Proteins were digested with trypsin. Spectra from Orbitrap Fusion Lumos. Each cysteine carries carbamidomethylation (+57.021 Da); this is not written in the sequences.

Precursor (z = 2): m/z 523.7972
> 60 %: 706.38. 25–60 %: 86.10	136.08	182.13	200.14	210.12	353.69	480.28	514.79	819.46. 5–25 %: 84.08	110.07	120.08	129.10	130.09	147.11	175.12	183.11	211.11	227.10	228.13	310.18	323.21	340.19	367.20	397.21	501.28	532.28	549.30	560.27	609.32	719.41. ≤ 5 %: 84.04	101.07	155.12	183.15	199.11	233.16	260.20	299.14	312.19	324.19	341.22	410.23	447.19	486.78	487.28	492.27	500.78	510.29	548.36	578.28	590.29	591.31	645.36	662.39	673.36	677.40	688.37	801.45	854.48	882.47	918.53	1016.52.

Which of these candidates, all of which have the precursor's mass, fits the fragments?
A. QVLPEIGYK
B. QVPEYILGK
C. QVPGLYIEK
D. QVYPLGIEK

Candidate A.

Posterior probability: 99%
Fragment ions:
84.04: immonium E-H2O
84.08: immonium K-NH3
86.10: immonium L/I
101.07: a1
129.10: y1-H2O
130.09: y1-NH3
136.08: immonium Y
147.11: y1
199.11: internal PE-CO
200.14: a2
210.12: b2-H2O
211.11: b2-NH3
227.10: internal PE
228.13: b2
310.18: y2
323.21: b3-H2O
324.19: b3-NH3
340.19: internal LPE
341.22: b3
353.69: y6++
367.20: y3
397.21: internal PEIG
410.23: y7++
480.28: y4
514.79: prec-H2O++
549.30: b5-H2O
560.27: internal PEIGY
591.31: y5-H2O
609.32: y5
662.39: b6-H2O
688.37: y6-H2O
706.38: y6
719.41: b7-H2O
801.45: y7-H2O
819.46: y7
882.47: b8-H2O
918.53: y8